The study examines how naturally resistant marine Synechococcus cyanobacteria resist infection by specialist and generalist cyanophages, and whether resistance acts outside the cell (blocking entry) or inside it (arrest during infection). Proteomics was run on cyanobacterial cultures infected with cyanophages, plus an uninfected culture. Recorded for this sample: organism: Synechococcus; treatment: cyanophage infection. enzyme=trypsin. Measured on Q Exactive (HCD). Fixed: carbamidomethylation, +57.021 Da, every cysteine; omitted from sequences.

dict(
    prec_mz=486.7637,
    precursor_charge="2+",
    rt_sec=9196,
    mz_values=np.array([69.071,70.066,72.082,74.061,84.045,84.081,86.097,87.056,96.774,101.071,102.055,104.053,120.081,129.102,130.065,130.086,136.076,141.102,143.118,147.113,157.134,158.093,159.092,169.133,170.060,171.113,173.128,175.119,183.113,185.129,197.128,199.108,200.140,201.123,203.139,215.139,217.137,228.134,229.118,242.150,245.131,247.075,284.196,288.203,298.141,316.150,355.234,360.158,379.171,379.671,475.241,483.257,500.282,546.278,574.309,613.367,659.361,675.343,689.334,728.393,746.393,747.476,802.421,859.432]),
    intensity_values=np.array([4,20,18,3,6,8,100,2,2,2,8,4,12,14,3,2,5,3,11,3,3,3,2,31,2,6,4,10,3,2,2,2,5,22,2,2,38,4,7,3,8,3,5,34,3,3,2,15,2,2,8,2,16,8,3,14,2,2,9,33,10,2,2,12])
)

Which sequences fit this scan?
IMDLPDLR (0.99)

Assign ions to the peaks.
mz,ion
86.10,immonium L/I
217.14,a2+
288.20,y2+
728.39,y6+
201.12,internal DL-CO
70.07,immonium P
500.28,y4+
360.16,b3+
613.37,y5+
859.43,y7+
175.12,y1+
245.13,b2+
229.12,internal DL
104.05,immonium M
247.08,internal MD
158.09,y1-NH3+
483.26,y4-NH3+

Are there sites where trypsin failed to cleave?
Count: 0.